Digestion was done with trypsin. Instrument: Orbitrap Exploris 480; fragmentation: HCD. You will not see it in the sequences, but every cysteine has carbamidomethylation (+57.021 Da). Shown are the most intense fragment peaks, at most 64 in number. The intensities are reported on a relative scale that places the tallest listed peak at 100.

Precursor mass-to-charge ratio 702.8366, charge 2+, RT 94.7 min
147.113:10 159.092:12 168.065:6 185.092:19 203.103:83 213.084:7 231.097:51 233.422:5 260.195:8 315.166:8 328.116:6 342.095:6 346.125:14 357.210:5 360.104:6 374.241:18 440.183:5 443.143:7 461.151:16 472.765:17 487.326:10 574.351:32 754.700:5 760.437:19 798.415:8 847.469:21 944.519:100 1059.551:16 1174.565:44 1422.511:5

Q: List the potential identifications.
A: TEDDPSWSINIK [99%]

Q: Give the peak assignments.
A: y1 (147.113), y2 (260.195), y3 (374.241), y4 (487.326), y5 (574.351), y6 (760.437), y7 (847.469), y8 (944.519), y8^2 (472.765), y9 (1059.551), y10 (1174.565), b2 (231.097), b3 (346.125), b4 (461.151), y3-NH3 (357.210), b2-H2O (213.084), b3-H2O (328.116), b4-H2O (443.143), a2 (203.103), internal-PS (185.092), internal-SIN (315.166), internal-EDD-H2O (342.095), internal-EDD (360.104), immonium W (159.092)

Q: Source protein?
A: Vitellogenin (RvY_01073-1, A0A1D1UL42, Ramazzottius varieornatus), residues 156 to 167.

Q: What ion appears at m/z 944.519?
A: The m/z 944.519 peak is y8, meaning the last 8 residues (PSWSINIK), charge 1+.